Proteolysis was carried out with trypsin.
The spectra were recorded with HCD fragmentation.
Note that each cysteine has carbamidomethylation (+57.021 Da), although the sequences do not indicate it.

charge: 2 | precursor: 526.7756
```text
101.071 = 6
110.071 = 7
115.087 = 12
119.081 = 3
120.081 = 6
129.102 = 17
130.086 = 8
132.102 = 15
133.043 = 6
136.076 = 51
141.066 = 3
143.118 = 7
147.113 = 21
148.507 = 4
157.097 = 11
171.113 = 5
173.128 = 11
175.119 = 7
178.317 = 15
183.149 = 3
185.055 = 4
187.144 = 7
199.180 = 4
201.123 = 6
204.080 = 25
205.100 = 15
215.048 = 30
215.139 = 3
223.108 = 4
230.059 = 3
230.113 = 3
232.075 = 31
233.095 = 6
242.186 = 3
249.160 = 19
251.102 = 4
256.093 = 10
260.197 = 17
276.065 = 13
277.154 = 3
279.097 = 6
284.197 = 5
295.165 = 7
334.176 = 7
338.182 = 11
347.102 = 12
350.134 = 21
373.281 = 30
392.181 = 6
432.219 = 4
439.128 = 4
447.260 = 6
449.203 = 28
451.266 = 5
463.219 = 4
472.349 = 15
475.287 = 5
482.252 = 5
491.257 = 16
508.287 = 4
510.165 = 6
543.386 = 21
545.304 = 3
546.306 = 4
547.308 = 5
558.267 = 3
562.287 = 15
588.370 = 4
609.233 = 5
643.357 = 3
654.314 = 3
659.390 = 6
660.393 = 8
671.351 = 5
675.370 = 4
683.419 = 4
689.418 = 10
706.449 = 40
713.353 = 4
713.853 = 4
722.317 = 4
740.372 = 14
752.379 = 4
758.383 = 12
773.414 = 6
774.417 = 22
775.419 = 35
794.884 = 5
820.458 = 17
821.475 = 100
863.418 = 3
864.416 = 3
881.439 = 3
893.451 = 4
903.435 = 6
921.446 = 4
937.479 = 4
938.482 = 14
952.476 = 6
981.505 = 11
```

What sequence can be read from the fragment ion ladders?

For the precursor at m/z 526.7756 in charge state 2+, the neutral mass is 1051.537 Da.

y ladder, starting at 19.018 for water plus a proton, read from the C-terminus:
y1 147.113: +128.095 = K
y2 260.197: +113.084 = L/I
y3 373.281: +113.084 = L/I
y4 472.349: +99.068 = V
y5 543.386: +71.037 = A
y6 706.449: +163.063 = Y
y7 821.475: +115.026 = D
y8 981.505: +160.030 = C(+57.02)
From the final y ion to the full peptide (MH+): 71.04 = A

Beginning at a proton (1.007), read the b ions from the N-terminus:
b2 232.075: +231.068 = a gap that could be A + C(+57.02)
b3 347.102: +115.027 = D
b4 510.165: +163.063 = Y

Sequence matched: ACDYAVLLK (theoretical mass 1051.537 Da). The ladders do not distinguish L from I.

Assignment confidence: 99%
Annotated peaks: y7 = 821.475; imm Y = 136.076; y6 = 706.449; b2 = 232.075; y3 = 373.281; int DYAV = 449.203; a2 = 204.080; int DYA = 350.134; y1 = 147.113; y5 = 543.386; y2 = 260.197; y1-H2O = 129.102; y8^2+ = 491.257; y4 = 472.349; b3 = 347.102; y8 = 981.505; y6-NH3 = 689.418; y1-NH3 = 130.086; int YAV = 334.176; imm C(cam) = 133.043; int YAVL = 447.260; b4 = 510.165; int AVL = 284.197; y8-H2O^2+ = 482.252; int CDY = 439.128; y2-H2O = 242.186